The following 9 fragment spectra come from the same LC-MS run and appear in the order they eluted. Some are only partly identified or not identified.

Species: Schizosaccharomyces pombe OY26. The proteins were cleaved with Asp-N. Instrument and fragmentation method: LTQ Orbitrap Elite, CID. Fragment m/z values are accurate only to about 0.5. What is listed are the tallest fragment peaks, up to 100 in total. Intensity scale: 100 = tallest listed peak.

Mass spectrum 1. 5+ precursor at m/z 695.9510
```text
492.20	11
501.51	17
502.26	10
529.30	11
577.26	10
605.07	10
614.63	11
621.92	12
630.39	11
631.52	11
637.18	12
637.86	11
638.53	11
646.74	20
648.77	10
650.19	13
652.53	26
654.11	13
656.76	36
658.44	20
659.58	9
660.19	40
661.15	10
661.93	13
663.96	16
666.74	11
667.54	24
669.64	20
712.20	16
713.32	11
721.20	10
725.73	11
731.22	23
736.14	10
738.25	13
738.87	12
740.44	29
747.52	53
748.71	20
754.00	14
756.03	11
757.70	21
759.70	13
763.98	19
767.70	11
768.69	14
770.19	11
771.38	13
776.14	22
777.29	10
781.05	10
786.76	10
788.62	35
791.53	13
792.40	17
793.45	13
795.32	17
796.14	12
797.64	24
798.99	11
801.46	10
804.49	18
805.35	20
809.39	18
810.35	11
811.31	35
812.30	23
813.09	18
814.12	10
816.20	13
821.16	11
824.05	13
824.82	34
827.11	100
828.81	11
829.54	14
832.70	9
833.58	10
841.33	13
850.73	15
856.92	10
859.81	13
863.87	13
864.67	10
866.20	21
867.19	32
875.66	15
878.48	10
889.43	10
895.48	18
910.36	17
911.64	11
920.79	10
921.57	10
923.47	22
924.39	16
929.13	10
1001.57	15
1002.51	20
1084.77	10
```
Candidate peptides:
- DIRGSYTAQFEHTIILHPTQKEVVSRGDDY (confidence 0.99)
Elemental formula: C153H235N43O50
Error: +0.5 ppm
Matched intensity: 12%
Cleavages seen: 6 of 29
From protein: Methionine aminopeptidase 2 (fma2, O60085)
Precursor neutral mass: 3474.719 Da
Annotated peaks:
712.20  y6
811.31  y7
910.36  y8
747.52  y13^2
529.30  b5
867.19  b15^2
929.13  y16^2 or y24^3
812.30  y7 M+1

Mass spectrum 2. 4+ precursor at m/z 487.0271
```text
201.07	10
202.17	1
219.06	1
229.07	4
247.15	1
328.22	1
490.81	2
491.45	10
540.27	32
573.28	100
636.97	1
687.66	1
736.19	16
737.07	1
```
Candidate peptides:
- DIVFPTEIIGKRTRQAT (confidence 0.90)
Elemental formula: C86H145N25O26
Error: +0.0 ppm
Matched intensity: 95%
Cleavages seen: 2 of 16
From protein: Small ribosomal subunit protein eS7 (rps7, Q10101)
Precursor neutral mass: 1944.079 Da
Annotated peaks:
540.27  y14^3
573.28  y15^3
229.07  b2
328.22  b3
201.07  a2
491.45  y13^3 or b13^3
736.19  y13^2 or b13^2

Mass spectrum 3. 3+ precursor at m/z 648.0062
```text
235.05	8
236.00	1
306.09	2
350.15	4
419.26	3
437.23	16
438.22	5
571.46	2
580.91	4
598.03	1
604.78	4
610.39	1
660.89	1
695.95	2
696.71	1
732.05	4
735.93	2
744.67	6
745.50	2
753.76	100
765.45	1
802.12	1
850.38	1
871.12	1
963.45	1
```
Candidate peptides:
- DALDKIRYQSLSDPHAL (confidence 0.60)
Precursor neutral mass: 1940.997 Da
Annotated peaks:
437.23  y4
695.95  b12^2
753.76  b13^2
580.91  b15^3
419.26  y4-18
438.22  y4 M+1

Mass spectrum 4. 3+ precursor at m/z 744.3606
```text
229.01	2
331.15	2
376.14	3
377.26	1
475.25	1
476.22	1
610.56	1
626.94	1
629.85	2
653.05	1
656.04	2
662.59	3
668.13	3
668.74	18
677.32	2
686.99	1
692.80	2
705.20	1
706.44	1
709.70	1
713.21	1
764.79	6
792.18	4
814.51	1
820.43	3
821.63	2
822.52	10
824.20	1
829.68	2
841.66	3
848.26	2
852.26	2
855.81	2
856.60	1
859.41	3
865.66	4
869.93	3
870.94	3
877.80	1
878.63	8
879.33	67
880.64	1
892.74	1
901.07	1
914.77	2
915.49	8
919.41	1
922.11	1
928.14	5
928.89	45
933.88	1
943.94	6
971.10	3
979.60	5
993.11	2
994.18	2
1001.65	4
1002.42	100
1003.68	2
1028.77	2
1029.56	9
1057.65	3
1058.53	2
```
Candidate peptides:
- DIFVNDAFGTAHRAHSSMVGV (confidence 0.90)
Elemental formula: C97H147N29O30S
Error: +0.5 ppm
Matched intensity: 64%
Cleavages seen: 5 of 20
From protein: Phosphoglycerate kinase (pgk1, O60101)
Precursor neutral mass: 2230.060 Da
Annotated peaks:
764.79  y15^2
879.33  y17^2
928.89  y18^2
1002.42  y19^2
668.74  y19^3
376.14  b3
1057.65  b20^2
993.11  y19-18^2
377.26  b3 M+1

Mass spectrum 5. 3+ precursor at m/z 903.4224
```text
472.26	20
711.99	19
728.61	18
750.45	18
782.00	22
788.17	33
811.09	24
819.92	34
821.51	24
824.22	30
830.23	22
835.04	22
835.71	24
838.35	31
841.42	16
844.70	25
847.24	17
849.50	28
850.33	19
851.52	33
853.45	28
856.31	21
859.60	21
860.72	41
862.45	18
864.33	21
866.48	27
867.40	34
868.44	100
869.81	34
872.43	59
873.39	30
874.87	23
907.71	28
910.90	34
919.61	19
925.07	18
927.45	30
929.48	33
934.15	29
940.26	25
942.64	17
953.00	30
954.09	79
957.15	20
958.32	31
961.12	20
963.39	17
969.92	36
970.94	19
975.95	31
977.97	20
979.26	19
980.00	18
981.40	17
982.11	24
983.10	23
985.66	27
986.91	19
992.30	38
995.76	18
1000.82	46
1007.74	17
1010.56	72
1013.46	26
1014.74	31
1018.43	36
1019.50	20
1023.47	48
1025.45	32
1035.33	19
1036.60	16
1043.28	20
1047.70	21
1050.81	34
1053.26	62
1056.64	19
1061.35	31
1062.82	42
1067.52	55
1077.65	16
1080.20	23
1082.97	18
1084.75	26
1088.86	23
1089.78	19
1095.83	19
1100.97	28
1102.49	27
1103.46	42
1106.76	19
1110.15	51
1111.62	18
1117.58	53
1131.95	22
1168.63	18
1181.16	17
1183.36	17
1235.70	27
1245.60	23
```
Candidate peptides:
- (+42.01)-AQTFLFTSESVGEGHPDKIC(+57.02)DQIS (confidence 0.90)
Elemental formula: C117H178N30O42S
Error: +0.7 ppm
Matched intensity: 10%
Cleavages seen: 6 of 23
From protein: S-adenosylmethionine synthase (sam1, O60198)
Precursor neutral mass: 2707.245 Da
Annotated peaks:
728.61  y13^2
821.51  y15^2
929.48  y17^2
980.00  y18^2
1110.15  y20^2
750.45  b6
851.52  b7
1067.52  b9
1245.60  b22^2
472.26  b4-18

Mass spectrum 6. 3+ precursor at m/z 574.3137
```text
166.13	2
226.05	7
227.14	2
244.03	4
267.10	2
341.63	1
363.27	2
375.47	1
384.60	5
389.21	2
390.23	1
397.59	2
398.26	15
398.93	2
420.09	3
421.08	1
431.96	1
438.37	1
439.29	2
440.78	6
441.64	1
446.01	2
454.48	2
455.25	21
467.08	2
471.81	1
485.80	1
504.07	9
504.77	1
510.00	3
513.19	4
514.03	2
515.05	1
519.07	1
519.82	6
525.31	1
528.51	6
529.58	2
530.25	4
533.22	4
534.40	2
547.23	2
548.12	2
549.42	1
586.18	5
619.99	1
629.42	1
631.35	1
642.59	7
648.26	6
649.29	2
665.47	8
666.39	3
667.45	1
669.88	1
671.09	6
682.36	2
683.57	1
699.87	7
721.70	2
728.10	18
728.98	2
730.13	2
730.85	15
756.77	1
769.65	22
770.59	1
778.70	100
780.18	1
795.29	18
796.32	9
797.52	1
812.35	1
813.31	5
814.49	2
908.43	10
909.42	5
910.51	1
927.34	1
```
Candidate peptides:
- DKPKNVLIFDLGGGTF (confidence 0.99)
Elemental formula: C80H125N19O23
Error: -0.2 ppm
Matched intensity: 61%
Cleavages seen: 7 of 15
From protein: Ribosome-associated molecular chaperone sks2 (sks2, Q10284)
Precursor neutral mass: 1719.919 Da
Annotated peaks:
813.31  y8
244.03  b2
682.36  b6
795.29  b7
398.26  b7^2
908.43  b8
455.25  b8^2
528.51  b9^2
728.10  b14^2
778.70  b15^2
420.09  y5-18
533.22  y6-18
648.26  y7-18
226.05  b2-18
730.85  y14-17^2 or y14-18^2
534.40  y6-18 M+1
649.29  y7-18 M+1
796.32  b7 M+1
814.49  y8 M+1
909.42  b8 M+1

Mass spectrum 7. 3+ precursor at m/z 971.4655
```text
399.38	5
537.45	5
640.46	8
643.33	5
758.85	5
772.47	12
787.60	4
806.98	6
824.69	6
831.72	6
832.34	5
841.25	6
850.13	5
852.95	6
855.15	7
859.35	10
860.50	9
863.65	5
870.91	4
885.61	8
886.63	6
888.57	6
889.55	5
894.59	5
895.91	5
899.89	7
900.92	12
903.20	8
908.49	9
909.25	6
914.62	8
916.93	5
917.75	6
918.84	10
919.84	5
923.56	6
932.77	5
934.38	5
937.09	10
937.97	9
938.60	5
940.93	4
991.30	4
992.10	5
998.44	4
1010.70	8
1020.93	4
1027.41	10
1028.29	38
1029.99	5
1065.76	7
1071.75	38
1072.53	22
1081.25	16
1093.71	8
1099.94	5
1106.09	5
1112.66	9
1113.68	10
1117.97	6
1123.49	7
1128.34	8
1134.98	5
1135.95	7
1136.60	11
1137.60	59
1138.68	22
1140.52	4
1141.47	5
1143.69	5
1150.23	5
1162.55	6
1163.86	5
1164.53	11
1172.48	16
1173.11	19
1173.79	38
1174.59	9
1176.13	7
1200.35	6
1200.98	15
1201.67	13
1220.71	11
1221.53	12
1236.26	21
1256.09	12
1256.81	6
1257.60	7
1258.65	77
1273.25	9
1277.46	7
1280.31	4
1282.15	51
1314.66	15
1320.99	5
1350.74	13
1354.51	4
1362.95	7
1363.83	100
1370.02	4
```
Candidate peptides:
- DVAIDEESPRPGLQTYEKMIAGC(+57.02)YLG (confidence 0.90)
Elemental formula: C126H198N32O43S2
Error: +0.5 ppm
Matched intensity: 11%
Cleavages seen: 9 of 25
From protein: Hexokinase-1 (hxk1, Q09756)
Precursor neutral mass: 2911.375 Da
Annotated peaks:
640.46  y6
1141.47  y10
900.92  y16^2
1027.41  y18^2
1257.60  y22^2
643.33  b6
772.47  b7
859.35  b8
1112.66  b10
1172.48  b21^2
1200.98  b22^2
1123.49  y10-18
1128.34  b20-18^2

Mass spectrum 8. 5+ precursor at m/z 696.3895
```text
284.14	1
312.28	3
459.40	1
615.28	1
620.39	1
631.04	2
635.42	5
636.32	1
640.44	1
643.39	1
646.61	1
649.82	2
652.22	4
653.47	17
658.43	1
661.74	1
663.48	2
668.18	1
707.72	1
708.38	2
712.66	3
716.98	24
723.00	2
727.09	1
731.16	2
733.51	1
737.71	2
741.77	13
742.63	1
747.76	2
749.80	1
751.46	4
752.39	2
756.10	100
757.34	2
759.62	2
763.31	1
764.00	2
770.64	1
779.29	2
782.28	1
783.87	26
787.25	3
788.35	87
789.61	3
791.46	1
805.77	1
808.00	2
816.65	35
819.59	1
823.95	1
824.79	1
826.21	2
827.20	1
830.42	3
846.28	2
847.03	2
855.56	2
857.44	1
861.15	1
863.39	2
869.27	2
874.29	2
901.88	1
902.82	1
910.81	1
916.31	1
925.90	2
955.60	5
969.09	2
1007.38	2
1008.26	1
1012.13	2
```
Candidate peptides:
- DTIEGVC(+57.02)VQTETVLRQALGERIRPVVVVNKV (confidence 0.90)
Elemental formula: C150H261N45O47S
Error: -0.7 ppm
Matched intensity: 32%
Cleavages seen: 4 of 30
From protein: Elongation factor 2 (eft201, O14460)
Precursor neutral mass: 3476.911 Da
Annotated peaks:
756.10  y7
789.61  y14^2
874.29  b8
716.98  b13^2
312.28  b3-18

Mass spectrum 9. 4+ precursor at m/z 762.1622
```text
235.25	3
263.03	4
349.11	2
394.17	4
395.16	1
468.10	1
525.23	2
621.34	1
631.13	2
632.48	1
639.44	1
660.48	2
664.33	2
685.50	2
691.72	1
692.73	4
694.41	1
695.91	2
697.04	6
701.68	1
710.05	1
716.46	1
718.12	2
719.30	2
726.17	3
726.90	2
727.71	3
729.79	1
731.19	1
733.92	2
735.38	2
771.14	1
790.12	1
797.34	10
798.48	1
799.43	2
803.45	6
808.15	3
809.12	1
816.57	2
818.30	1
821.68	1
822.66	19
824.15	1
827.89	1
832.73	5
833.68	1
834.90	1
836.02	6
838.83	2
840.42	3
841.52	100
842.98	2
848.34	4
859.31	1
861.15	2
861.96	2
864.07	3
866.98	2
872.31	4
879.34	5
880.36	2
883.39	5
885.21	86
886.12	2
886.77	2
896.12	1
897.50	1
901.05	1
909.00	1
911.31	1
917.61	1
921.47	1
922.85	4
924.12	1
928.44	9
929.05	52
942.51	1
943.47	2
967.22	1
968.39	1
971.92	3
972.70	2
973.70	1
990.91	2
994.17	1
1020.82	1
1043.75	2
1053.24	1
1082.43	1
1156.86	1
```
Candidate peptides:
- DFMMGGVSAAVSKTAAAPIERVKLLIQNQ (confidence 0.99)
Elemental formula: C133H225N37O40S2
Error: +1.5 ppm
Matched intensity: 48%
Cleavages seen: 5 of 28
From protein: ADP,ATP carrier protein (anc1, Q09188)
Precursor neutral mass: 3044.620 Da
Annotated peaks:
726.17  y12^2
832.73  y15^2
841.52  y25^3
885.21  y26^3
928.44  y27^3
263.03  b2
394.17  b3
235.25  a2
395.16  b3 M+1